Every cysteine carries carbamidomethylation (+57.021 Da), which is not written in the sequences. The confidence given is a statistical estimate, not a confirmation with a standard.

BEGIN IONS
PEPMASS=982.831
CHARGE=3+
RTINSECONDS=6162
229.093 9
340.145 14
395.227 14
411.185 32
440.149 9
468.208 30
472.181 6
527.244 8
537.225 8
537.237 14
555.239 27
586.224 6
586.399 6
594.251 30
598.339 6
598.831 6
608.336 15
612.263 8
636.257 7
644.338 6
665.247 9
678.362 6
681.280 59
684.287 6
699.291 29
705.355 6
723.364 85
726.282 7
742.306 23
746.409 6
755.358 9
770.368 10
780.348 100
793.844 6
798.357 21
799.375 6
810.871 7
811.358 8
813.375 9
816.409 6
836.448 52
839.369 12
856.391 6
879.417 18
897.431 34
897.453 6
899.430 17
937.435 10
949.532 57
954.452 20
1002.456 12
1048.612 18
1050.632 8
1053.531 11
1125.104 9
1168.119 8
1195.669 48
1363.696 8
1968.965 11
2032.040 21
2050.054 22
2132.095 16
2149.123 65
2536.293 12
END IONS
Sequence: [-17.0265]-QIDAGSGSVVGVNNNNEIFVLIDNVFTK
Reliability: very strong, 99%
Elemental formula: C130H204N34O44
Explained intensity: 79%
Backbone bonds with an ion: 17 of 27
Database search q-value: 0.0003
Precursor neutral mass: 2945.471 Da
Peak annotations:
mz,ion
780.348,b9-18
723.364,y6
2149.123,y19
681.280,b8-18
949.532,y8
836.448,y7
1195.669,y10
897.431,b10
411.185,b4
594.251,b7-18
468.208,b5
699.291,b8
555.239,b6
2050.054,y18
798.357,b9
2032.040,y18-18
954.452,b11
879.417,b10-18
1048.612,y9
2132.095,y19-17
608.336,y5
340.145,b3
395.227,y3
2536.293,y24
1053.531,b12
770.368,a9
937.435,b11-17
229.093,internal-NN
527.244,a6
1168.119,y21^2
537.225,b6-18
612.263,b7
472.181,internal-NNNE
598.339,y10^2
705.355,y6-18

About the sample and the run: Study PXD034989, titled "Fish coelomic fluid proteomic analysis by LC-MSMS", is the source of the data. Proteins were subjected to digestion with trypsin. The experiment used timsTOF Pro as its mass spectrometer.